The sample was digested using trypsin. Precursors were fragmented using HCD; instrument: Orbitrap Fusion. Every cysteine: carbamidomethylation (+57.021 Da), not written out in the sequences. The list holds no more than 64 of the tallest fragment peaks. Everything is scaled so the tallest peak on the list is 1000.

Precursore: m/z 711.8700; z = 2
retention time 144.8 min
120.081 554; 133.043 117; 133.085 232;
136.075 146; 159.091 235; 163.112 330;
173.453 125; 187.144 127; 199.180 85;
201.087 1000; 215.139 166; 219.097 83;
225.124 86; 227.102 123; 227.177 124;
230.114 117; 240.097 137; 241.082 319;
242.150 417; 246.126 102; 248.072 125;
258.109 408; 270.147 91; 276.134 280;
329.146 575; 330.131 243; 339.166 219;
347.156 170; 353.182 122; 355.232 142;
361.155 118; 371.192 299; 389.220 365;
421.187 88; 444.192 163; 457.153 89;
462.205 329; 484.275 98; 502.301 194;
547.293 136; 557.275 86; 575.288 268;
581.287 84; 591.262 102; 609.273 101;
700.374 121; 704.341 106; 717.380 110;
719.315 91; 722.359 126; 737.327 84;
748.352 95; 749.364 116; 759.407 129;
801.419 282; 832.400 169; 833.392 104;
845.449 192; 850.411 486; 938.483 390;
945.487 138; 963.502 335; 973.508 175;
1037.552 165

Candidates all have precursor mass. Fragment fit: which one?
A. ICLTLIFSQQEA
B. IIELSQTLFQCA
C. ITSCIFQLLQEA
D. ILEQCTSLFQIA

ITSCIFQLLQEA, listed as C. b and y ions matched: 2 for A, 1 for B, 8 for C and 4 for D.

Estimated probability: 0.99
Peak identities: [(219.10, "y2"), (347.16, "y3"), (215.14, "b2"), (462.21, "b4"), (575.29, "b5"), (722.36, "b6"), (850.41, "b7"), (963.50, "b8"), (201.09, "y2-18"), (329.15, "y3-18"), (330.13, "y3-17"), (444.19, "b4-18"), (557.28, "b5-18"), (704.34, "b6-18"), (832.40, "b7-18"), (833.39, "b7-17"), (945.49, "b8-18"), (187.14, "a2"), (547.29, "a5"), (199.18, "int(LL-28)"), (227.18, "int(LL)"), (230.11, "int(QE-28)"), (240.10, "int(QE-18)"), (242.15, "int(QL)"), (248.07, "int(SC)"), (258.11, "int(QE)"), (276.13, "int(FQ)"), (353.18, "int(LQE-18)"), (355.23, "int(QLL)"), (361.16, "int(SCI)"), (371.19, "int(LQE)"), (389.22, "int(IFQ)"), (484.28, "int(LLQE)"), (502.30, "int(IFQL)"), (120.08, "Imm-F"), (133.04, "Imm-C(cam)")]